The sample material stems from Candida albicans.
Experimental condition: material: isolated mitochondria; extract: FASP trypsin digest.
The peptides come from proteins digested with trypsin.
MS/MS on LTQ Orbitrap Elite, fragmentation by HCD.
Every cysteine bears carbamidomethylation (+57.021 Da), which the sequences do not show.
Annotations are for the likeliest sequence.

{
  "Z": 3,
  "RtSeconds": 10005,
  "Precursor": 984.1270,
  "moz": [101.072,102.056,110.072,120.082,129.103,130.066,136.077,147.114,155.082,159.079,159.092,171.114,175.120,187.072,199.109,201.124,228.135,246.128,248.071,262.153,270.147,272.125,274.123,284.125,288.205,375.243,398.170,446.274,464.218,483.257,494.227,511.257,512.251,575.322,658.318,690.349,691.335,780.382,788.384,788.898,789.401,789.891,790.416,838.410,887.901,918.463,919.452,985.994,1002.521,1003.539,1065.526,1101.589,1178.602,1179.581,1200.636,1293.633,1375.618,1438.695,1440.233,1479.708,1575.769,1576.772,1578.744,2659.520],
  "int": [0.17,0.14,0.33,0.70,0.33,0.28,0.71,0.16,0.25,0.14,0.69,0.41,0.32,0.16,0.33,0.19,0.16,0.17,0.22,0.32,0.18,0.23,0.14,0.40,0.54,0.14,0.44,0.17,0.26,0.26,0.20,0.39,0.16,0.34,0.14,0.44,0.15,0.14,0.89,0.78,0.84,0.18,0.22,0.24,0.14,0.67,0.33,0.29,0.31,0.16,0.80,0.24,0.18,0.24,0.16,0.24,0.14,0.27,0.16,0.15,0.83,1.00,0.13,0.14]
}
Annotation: [(175.120, "y1"), (262.153, "y2"), (446.274, "y4"), (575.322, "y5"), (690.349, "y6"), (789.401, "y7"), (918.463, "y8"), (1065.526, "y9"), (1178.602, "y10"), (1575.769, "y14"), (788.384, "y14++"), (272.125, "internal EAA"), (284.125, "internal PGE"), (398.170, "internal PGEN"), (511.257, "internal PGENL"), (658.318, "internal PGENLF"), (102.056, "imm(E)"), (120.082, "imm(F)"), (159.092, "imm(W)"), (1576.772, "y14 M+1")]
Ranking:
* GSSWEAAVEDGWVPGENLFEVDEAISR selected as M+1 70%
* GSSWEAAVEDGWVPGEN(+0.98)LFEVDEAISR 15%
Species: Candida albicans; Neutral mass: 2949.359 Da (M+1 peak)